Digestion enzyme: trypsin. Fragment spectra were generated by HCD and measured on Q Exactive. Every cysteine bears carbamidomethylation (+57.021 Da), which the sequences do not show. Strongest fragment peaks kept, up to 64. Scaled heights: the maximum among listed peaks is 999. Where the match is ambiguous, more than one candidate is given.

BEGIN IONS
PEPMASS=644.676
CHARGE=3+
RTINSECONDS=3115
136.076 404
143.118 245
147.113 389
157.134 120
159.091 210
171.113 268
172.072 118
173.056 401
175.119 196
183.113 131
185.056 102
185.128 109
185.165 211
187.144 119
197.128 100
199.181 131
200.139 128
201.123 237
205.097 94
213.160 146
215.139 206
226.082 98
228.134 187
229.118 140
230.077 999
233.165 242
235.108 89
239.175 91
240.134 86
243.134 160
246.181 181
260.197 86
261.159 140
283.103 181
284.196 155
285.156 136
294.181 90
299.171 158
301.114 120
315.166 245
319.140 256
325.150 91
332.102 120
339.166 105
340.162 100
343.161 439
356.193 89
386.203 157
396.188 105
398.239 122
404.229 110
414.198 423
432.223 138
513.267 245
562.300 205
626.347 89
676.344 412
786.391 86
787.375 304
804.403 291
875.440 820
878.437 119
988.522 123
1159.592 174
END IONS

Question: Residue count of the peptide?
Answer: A total of 19 residues.

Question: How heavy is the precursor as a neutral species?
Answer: 1931.006 Da. Working: subtract the proton mass 1.00728 from the m/z, then multiply by 3.

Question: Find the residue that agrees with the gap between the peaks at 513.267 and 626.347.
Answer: Measured gap 113.080 versus residue mass 113.084: a match to leucine or isoleucine (L/I).

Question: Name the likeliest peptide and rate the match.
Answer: DGGLAVLFGNIAQNGCVVK (prob. 99%)

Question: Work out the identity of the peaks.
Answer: internal GL-CO at 143.12, y1 at 147.11, internal LA-CO at 157.13, internal GL at 171.11, internal GN at 172.07, b2 at 173.06, internal LA at 185.13, internal VL-CO at 185.17, internal NI-CO at 200.14, internal FG at 205.10, internal VL at 213.16, internal NI at 228.13, b3 at 230.08, internal LF-CO at 233.17, y2 at 246.18, internal LF at 261.16, internal LAV at 284.20, internal GNI at 285.16, internal NIA at 299.17, a4 at 315.17, internal FGN at 319.14, b4-H2O at 325.15, internal NGC at 332.10, b4 at 343.16, internal GNIA at 356.19, a5 at 386.20, b5-H2O at 396.19, b5 at 414.20, internal LFGN at 432.22, b6 at 513.27, y5 at 562.30, b7 at 626.35, y6 at 676.34, y7-NH3 at 787.38, y7 at 804.40, y8 at 875.44, y9 at 988.52, y11 at 1159.59

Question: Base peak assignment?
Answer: m/z 230.077 is identified as b3, representing the first 3 residues (DGG), charge 1+.

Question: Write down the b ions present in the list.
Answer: b2, b3, b4, b5, b6 and b7.